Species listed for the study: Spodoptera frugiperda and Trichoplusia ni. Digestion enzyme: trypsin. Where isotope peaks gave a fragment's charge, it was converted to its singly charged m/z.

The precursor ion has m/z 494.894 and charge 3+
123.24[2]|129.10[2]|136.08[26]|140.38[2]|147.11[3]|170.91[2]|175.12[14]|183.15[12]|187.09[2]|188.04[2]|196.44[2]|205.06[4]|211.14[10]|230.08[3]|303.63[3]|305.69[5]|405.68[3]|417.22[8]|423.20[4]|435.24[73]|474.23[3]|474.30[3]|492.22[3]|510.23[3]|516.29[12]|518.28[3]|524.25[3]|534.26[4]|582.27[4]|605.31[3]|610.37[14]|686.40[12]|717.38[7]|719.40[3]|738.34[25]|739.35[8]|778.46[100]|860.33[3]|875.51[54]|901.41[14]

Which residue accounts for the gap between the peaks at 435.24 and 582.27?
Here the gap is 147.03, a match for methionine (M) with oxidation with its residue mass of 147.04.

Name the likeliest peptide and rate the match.
VDHASLDYM[Oxidation]PYR [99%]

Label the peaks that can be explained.
y1 175.12; y3 435.24; y4 582.27; b4 423.20; b5 510.23; b7 738.34; b8 901.41; y3-H2O 417.22; b5-H2O 492.22; b6-H2O 605.31; imm Y 136.08